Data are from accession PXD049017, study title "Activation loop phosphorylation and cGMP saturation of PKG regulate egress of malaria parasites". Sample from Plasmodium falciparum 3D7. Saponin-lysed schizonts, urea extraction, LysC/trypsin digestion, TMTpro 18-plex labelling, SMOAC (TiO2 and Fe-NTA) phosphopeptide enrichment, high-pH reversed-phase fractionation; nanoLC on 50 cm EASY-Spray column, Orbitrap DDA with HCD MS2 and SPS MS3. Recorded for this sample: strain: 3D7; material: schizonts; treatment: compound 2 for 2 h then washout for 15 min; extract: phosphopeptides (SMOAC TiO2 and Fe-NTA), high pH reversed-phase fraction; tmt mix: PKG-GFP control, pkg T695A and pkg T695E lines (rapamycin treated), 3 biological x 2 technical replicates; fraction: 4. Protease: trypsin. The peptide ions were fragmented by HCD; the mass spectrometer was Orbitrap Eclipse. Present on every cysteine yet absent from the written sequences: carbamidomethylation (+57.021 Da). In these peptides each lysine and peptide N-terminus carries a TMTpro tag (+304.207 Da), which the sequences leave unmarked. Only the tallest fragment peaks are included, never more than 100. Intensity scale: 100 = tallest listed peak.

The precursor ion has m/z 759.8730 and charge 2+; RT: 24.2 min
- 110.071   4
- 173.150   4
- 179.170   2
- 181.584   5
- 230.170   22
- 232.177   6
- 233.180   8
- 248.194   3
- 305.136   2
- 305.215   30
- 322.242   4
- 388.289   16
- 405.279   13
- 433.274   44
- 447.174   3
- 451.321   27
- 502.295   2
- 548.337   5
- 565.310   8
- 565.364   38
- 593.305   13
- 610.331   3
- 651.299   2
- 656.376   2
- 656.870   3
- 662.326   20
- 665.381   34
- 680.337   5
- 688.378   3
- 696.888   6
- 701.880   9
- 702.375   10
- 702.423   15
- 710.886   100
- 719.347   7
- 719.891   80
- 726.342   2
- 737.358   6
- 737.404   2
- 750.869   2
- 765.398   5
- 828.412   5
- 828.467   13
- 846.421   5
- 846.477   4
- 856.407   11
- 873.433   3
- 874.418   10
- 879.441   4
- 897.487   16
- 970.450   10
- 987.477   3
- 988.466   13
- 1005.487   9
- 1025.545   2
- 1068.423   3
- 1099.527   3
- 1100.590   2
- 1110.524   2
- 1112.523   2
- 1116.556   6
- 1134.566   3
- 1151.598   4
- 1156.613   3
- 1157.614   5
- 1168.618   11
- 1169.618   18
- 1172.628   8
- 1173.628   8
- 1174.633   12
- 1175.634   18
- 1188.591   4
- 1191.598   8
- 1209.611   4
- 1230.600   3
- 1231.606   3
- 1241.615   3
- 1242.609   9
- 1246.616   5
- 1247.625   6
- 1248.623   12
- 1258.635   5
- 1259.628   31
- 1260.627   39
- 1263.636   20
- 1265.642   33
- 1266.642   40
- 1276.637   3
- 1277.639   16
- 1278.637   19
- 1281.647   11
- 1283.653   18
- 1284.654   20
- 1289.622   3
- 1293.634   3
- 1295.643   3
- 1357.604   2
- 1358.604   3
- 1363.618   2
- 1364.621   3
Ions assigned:
* 451.321 = y1+
* 565.364 = y2+
* 702.423 = y3+
* 433.274 = b1+
* 593.305 = b2+
* 1068.423 = b6+
* 548.337 = y2-NH3+
* 828.467 = y5-H3PO4+
* 662.326 = b3-H3PO4+
* 719.347 = b4-H3PO4+
* 856.407 = b5-H3PO4+
* 970.450 = b6-H3PO4+
* 405.279 = a1+
* 565.310 = a2+
* 710.886 = prec-H3PO4++
* 750.869 = prec-H2O++
* 110.071 = immonium H
* 305.215 = cleaved tag
Shortlist:
- QCS[+79.9663]GHNK	0.99
Mass error: +0.5 ppm | Source protein: DEAD/DEAH box helicase, putative (PF3D7_1425400, Q8ILK9) | Protein positions: 374-380 | Species: Plasmodium falciparum | Measured neutral mass: 1517.731 Da